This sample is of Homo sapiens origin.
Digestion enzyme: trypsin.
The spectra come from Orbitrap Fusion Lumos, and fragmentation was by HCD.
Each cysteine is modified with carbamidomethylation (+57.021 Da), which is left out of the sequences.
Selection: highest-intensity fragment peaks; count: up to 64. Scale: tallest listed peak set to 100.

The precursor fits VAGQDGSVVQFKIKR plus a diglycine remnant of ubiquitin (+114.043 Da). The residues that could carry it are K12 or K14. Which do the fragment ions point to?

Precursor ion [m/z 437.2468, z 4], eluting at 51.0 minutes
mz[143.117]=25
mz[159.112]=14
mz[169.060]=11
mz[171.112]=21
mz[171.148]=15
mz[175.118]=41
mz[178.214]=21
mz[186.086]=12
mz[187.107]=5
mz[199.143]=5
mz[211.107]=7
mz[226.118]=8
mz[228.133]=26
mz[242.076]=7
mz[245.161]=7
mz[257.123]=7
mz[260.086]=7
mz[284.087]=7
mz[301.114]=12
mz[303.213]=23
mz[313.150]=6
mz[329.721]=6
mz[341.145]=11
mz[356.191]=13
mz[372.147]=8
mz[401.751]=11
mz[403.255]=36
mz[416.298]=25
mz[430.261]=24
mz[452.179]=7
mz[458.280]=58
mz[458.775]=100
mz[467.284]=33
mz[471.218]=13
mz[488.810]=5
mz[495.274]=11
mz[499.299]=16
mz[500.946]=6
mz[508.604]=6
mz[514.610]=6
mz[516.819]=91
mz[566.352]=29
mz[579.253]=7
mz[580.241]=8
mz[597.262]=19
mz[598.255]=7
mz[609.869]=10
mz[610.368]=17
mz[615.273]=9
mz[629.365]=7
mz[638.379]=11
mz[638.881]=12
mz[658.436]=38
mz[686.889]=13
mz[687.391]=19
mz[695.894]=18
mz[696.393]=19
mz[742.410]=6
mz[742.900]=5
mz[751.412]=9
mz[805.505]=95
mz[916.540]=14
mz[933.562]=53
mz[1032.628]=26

With the modification at K12, the peptide reads VAGQDGSVVQFK[GG]IKR. K12 fits y2 at 303.213 and y3 at 416.298; the alternative, K14, fails to.

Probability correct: 99%
Peak annotations:
- a2, 143.117
- SV-CO internal, 159.112
- b2, 171.112
- VV-CO internal, 171.148
- y1, 175.118
- GQ internal, 186.086
- SV internal, 187.107
- VV internal, 199.143
- b3, 228.133
- DGS-H2O internal, 242.076
- AGQ internal, 257.123
- DGS internal, 260.086
- GQD internal, 301.114
- y2, 303.213
- y4++, 329.721
- b4, 356.191
- y5++, 403.255
- y3, 416.298
- y6-NH3++, 458.775
- y6++, 467.284
- b5, 471.218
- y7++, 516.819
- y8++, 566.352
- b7-H2O, 597.262
- y9++, 609.869
- b7, 615.273
- y10++, 638.379
- y10++ M+1, 638.881
- y4, 658.436
- y11-H2O++, 686.889
- y11-H2O++ M+1, 687.391
- y11++, 695.894
- y11++ M+1, 696.393
- y12-NH3++, 751.412
- y5, 805.505
- y6-NH3, 916.540
- y6, 933.562
- y7, 1032.628